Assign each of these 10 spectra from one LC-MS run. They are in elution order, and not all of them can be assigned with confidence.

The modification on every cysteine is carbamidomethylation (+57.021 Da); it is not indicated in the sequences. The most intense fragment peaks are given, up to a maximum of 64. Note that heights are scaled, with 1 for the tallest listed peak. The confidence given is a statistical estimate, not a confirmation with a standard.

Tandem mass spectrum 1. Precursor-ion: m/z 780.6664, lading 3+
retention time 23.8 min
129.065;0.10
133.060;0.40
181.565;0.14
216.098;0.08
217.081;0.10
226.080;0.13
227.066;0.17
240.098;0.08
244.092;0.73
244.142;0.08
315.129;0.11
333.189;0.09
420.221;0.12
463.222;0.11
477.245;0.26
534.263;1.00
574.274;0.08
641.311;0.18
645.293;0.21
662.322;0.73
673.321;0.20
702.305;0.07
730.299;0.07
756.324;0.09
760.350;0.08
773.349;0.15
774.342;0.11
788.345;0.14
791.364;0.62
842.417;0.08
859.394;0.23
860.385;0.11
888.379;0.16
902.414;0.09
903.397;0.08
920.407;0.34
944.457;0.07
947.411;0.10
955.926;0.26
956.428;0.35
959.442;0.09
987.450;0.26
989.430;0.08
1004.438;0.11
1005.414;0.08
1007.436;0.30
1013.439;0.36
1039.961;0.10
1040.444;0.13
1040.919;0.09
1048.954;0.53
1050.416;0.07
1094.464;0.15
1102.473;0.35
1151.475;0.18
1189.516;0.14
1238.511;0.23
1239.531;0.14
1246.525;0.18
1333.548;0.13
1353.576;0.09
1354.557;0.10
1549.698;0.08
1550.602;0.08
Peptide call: DQADGSRASVDSGSSEEQGGSSRA 99%
Peak annotations: 333.19 is y3+, 420.22 is y4+, 477.25 is y5+, 534.26 is y6+, 662.32 is y7+, 791.36 is y8+, 920.41 is y9+, 1007.44 is y10+, 1094.46 is y11+, 1151.48 is y12+, 1238.51 is y13+, 955.93 is y20++, 1013.44 is y21++, 1048.95 is y22++, 244.09 is b2+, 315.13 is b3+, 730.30 is b7+, 888.38 is b9+, 987.45 is b10+, 1102.47 is b11+, 1189.52 is b12+, 1246.53 is b13+, 1333.55 is b14+, 645.29 is y7-NH3+, 773.35 is y8-H2O+, 774.34 is y8-NH3+, 989.43 is y10-H2O+, 947.41 is y20-NH3++, 1004.44 is y21-H2O++, 1039.96 is y22-H2O++, 1040.44 is y22-NH3++, 226.08 is b2-H2O+, 227.07 is b2-NH3+, 216.10 is a2+, 860.39 is a9+, 217.08 is internal SE, 244.14 is internal SR, 956.43 is y20++ isotope

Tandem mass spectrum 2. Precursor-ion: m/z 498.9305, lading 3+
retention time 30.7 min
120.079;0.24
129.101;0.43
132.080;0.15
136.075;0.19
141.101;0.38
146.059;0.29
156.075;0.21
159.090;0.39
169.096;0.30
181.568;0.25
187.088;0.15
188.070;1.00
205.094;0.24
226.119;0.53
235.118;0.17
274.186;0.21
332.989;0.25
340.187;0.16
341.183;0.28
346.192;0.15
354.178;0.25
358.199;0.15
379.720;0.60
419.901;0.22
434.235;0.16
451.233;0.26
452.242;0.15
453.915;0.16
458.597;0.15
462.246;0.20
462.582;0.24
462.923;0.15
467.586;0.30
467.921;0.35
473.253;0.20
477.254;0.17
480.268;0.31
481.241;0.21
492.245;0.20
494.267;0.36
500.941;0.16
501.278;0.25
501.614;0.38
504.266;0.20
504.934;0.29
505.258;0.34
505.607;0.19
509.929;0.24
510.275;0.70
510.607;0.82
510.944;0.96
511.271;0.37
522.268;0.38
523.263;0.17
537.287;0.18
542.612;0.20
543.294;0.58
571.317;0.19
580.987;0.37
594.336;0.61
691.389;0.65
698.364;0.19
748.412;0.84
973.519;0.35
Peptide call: APPAGQPQGPPRPPQ 90%
Peak annotations: 341.18 is y3+, 594.34 is y5+, 691.39 is y6+, 346.19 is y6++, 748.41 is y7+, 973.52 is y9+, 169.10 is b2+, 522.27 is b6+, 226.12 is y2-H2O+, 504.27 is b6-H2O+, 141.10 is a2+, 354.18 is internal QPQ, 451.23 is internal PPAGQ

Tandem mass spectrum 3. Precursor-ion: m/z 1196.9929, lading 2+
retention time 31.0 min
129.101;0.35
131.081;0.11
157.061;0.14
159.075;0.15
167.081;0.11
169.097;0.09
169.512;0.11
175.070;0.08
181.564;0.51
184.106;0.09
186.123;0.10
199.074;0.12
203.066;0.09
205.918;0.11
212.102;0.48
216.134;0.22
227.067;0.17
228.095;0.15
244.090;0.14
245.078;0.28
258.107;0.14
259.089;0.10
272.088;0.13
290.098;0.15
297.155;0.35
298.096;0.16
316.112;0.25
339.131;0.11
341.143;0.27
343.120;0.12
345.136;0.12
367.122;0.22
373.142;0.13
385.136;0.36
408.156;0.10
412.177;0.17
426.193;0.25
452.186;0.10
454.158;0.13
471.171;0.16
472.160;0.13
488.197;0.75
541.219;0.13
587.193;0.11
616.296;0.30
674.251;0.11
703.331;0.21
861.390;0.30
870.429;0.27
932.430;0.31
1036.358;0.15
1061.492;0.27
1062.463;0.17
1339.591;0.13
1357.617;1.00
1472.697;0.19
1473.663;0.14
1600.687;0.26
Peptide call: EDASSDSTGADPAQEAGTSKPNEE 90%
Peak annotations: 488.20 is y4+, 616.30 is y5+, 703.33 is y6+, 861.39 is y8+, 932.43 is y9+, 1061.49 is y10+, 1357.62 is y13+, 1600.69 is y16+, 245.08 is b2+, 316.11 is b3+, 1036.36 is b11+, 259.09 is y2-H2O+, 373.14 is y3-H2O+, 471.17 is y4-NH3+, 1339.59 is y13-H2O+, 227.07 is b2-H2O+, 385.14 is b4-H2O+, 472.16 is b5-H2O+, 587.19 is b6-H2O+, 131.08 is internal AS-CO, 157.06 is internal SS-H2O, 159.08 is internal AS, 169.10 is internal PA, 175.07 is internal SS, 184.11 is internal PN-CO, 203.07 is internal SD, 212.10 is internal PN, 216.13 is internal SK, 244.09 is internal NE, 258.11 is internal QE, 272.09 is internal SSD-H2O, 290.10 is internal SSD, 297.16 is internal PAQ, 341.14 is internal PNE

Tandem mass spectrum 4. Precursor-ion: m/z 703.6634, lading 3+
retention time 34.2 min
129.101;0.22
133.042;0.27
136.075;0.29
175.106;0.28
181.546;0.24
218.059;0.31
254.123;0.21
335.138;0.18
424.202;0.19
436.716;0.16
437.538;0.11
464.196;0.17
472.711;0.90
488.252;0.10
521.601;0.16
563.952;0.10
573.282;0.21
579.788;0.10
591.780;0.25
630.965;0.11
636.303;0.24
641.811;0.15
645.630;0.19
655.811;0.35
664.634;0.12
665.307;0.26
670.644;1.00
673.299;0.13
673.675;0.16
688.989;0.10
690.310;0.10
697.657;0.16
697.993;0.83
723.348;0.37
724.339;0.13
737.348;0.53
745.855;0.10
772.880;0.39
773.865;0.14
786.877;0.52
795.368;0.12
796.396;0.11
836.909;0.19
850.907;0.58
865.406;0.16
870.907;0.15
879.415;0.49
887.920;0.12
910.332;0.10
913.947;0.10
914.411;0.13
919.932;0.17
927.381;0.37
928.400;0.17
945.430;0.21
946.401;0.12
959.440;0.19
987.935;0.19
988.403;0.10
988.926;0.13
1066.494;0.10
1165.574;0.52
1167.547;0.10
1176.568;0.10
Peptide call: NRCQNRDVRQYVQGCGV 90%
Peak annotations: 175.11 is y2+, 335.14 is y3+, 1066.49 is y9+, 1165.57 is y10+, 919.93 is y15++, 472.71 is b7++, 745.86 is b11++, 887.92 is b14++, 254.12 is b2-NH3+, 927.38 is b7-NH3+, 464.20 is b7-NH3++, 591.78 is b9-NH3++, 655.81 is b10-NH3++, 737.35 is b11-NH3++, 786.88 is b12-NH3++, 850.91 is b13-NH3++, 879.42 is b14-NH3++, 959.44 is b15-NH3++, 987.94 is b16-NH3++, 697.66 is precursor-H2O+++, 697.99 is precursor-NH3+++, 218.06 is internal GC, 133.04 is immonium C(cam), 136.08 is immonium Y

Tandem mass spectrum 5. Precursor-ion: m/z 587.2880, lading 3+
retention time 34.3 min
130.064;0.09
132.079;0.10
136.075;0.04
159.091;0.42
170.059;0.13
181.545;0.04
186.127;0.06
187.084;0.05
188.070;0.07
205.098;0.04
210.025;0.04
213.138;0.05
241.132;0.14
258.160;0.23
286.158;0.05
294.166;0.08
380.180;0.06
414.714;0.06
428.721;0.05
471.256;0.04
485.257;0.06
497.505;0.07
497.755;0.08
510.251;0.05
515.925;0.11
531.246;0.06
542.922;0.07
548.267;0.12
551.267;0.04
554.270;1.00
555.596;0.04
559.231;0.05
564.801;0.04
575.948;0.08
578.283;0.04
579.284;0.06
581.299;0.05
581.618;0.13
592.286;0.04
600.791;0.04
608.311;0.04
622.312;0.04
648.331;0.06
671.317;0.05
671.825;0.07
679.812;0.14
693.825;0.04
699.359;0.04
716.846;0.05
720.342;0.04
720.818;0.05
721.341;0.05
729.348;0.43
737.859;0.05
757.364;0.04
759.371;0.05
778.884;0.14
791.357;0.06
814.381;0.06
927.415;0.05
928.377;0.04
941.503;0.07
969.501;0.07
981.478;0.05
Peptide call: WVAWRNRCQNRDV 75%
Peak annotations: 791.36 is y6+, 531.25 is y8++, 737.86 is y11++, 286.16 is b2+, 699.36 is b5+, 969.50 is b7+, 485.26 is b7++, 600.79 is y9-NH3++, 693.83 is y10-NH3++, 729.35 is y11-NH3++, 778.88 is y12-NH3++, 258.16 is a2+, 581.62 is precursor-NH3+++, 159.09 is immonium W

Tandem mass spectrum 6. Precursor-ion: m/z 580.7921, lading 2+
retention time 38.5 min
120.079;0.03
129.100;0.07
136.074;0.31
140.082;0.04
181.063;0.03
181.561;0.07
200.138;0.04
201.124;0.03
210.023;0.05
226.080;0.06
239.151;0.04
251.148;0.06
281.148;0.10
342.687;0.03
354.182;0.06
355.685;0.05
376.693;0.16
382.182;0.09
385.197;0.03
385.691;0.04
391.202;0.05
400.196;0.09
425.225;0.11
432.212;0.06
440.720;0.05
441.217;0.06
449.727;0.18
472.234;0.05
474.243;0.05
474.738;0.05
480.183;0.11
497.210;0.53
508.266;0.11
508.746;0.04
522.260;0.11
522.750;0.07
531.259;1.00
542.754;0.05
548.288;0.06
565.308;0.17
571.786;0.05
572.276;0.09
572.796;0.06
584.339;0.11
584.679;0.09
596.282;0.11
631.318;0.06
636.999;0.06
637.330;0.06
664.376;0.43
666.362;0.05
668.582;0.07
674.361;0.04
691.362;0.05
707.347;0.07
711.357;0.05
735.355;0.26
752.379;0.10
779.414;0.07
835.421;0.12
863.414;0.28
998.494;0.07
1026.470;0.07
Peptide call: (pyro)-QNRDVRQYV 99%
Peak annotations: 281.15 is y2+, 565.31 is y4+, 664.38 is y5+, 226.08 is b2+, 382.18 is b3+, 497.21 is b4+, 596.28 is b5+, 752.38 is b6+, 376.69 is b6++, 440.72 is b7++, 522.26 is b8++, 548.29 is y4-NH3+, 480.18 is b4-NH3+, 735.36 is b6-NH3+, 863.41 is b7-NH3+, 432.21 is b7-NH3++, 1026.47 is b8-NH3+, 571.79 is precursor-H2O++, 572.28 is precursor-NH3++, 136.07 is immonium Y

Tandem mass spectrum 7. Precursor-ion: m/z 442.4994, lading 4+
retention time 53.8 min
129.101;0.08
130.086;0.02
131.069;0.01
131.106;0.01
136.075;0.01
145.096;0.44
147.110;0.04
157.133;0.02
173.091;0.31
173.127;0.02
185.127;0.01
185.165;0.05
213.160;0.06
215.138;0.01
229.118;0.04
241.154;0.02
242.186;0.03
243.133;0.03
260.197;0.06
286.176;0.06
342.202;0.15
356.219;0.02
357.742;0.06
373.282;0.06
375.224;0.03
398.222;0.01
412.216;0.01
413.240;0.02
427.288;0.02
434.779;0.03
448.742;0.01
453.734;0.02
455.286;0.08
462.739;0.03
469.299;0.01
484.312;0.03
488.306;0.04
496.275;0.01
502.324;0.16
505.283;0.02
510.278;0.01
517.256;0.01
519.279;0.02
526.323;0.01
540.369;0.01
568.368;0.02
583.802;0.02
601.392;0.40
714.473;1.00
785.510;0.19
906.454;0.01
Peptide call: KNNRFYTIEILKVE 90%
Peak annotations: 375.22 is y3+, 488.31 is y4+, 601.39 is y5+, 412.22 is b6++, 462.74 is b7++, 519.28 is b8++, 583.80 is b9++, 229.12 is y2-H2O+, 906.45 is b7-H2O+, 453.73 is b7-H2O++, 510.28 is b8-H2O++, 136.08 is immonium Y

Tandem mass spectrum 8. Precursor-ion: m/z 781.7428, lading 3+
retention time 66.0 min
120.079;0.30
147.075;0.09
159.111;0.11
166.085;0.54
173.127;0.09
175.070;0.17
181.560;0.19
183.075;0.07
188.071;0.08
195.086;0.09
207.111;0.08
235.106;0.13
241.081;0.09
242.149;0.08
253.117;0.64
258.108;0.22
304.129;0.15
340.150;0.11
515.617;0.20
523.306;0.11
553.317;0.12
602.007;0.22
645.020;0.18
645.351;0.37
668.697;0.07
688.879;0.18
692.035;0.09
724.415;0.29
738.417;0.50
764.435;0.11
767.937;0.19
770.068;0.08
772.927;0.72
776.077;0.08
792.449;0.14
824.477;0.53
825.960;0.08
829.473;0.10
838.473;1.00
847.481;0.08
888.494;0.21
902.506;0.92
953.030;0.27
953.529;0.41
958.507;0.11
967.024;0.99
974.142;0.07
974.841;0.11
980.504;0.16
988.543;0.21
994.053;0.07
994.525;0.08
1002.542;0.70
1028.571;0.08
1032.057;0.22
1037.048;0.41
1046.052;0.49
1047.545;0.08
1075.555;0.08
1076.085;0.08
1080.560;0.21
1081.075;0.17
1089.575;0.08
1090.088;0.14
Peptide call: GHRQLSLPRFPSVSLQEASSF 99%
Peak annotations: 166.09 is y1+, 253.12 is y2+, 340.15 is y3+, 195.09 is b2+, 792.45 is b7+, 523.31 is b9++, 688.88 is b12++, 738.42 is b13++, 838.47 is b15++, 902.51 is b16++, 967.02 is b17++, 1002.54 is b18++, 1046.05 is b19++, 1089.58 is b20++, 235.11 is y2-H2O+, 1028.57 is b9-NH3+, 772.93 is b14-H2O++, 829.47 is b15-H2O++, 958.51 is b17-NH3++, 1037.05 is b19-H2O++, 1080.56 is b20-H2O++, 1081.08 is b20-NH3++, 776.08 is precursor-NH3+++, 147.08 is internal SS-CO, 175.07 is internal SS, 242.15 is internal QL, 258.11 is internal QE, 120.08 is immonium F

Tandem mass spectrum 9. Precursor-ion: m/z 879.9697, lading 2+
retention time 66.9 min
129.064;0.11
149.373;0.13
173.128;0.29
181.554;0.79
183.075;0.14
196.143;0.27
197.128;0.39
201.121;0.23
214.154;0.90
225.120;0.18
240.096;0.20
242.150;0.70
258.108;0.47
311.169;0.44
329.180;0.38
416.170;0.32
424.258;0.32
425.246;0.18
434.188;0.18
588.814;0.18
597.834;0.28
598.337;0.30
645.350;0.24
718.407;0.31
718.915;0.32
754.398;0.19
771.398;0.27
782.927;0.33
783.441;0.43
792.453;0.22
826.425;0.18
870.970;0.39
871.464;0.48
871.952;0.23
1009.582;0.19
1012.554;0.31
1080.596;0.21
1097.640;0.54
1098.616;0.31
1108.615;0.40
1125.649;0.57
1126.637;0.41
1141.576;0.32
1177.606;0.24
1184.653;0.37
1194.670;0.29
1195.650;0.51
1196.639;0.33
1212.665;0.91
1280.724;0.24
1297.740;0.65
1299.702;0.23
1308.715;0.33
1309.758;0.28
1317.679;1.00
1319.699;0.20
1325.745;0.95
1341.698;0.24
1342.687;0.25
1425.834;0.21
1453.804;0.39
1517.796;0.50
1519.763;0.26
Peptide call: QLSLPRFPSVSLQEAS 90%
Peak annotations: 434.19 is y4+, 1317.68 is y12+, 1517.80 is y14+, 242.15 is b2+, 329.18 is b3+, 1125.65 is b10+, 1212.67 is b11+, 1325.75 is b12+, 1453.80 is b13+, 416.17 is y4-H2O+, 225.12 is b2-NH3+, 311.17 is b3-H2O+, 424.26 is b4-H2O+, 425.25 is b4-NH3+, 1108.62 is b10-NH3+, 1194.67 is b11-H2O+, 1195.65 is b11-NH3+, 597.83 is b11-H2O++, 598.34 is b11-NH3++, 1308.72 is b12-NH3+, 718.41 is b13-H2O++, 782.93 is b14-H2O++, 214.15 is a2+, 1097.64 is a10+, 870.97 is precursor-H2O++, 871.46 is precursor-NH3++, 173.13 is internal LS-CO, 201.12 is internal LS, 240.10 is internal QE-H2O, 258.11 is internal QE, 718.92 is b13-H2O++ isotope

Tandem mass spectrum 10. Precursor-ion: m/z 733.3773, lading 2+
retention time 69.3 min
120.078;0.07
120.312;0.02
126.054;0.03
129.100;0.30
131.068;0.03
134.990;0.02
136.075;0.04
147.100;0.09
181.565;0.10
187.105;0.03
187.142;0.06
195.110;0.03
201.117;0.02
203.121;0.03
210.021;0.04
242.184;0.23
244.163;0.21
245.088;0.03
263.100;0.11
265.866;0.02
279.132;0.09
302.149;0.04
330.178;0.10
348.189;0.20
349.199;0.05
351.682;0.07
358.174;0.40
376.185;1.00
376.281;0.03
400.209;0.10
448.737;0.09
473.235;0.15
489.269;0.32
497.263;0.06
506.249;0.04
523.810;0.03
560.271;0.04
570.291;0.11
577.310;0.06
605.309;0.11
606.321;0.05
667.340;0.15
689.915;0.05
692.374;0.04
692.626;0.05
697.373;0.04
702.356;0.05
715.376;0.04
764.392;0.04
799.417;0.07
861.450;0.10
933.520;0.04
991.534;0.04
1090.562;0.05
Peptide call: FGPGFVPPPPPPPY 99%
Peak annotations: 279.13 is y2+, 376.19 is y3+, 473.24 is y4+, 570.29 is y5+, 667.34 is y6+, 764.39 is y7+, 861.45 is y8+, 302.15 is b3+, 605.31 is b6+, 702.36 is b7+, 799.42 is b8+, 1090.56 is b11+, 358.17 is y3-H2O+, 577.31 is a6+, 120.08 is immonium F, 136.08 is immonium Y

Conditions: The sample comes from Homo sapiens. Endogenous (native) tear fluid peptides were profiled to characterise circulating O-glycopeptides and how O-glycan proximity affects proteolytic cleavage. Tear fluid from two individual donors and one pooled sample was analysed label-free without enzymatic digestion. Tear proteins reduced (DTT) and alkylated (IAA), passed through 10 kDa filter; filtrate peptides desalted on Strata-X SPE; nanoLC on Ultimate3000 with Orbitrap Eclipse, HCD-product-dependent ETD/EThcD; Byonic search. Sample details: material: tear fluid; extract: endogenous peptides (10 kDa filtrate). Which protease was used? None; the peptides were measured undigested. Instrument used: Orbitrap Eclipse. Fragmentation used: HCD.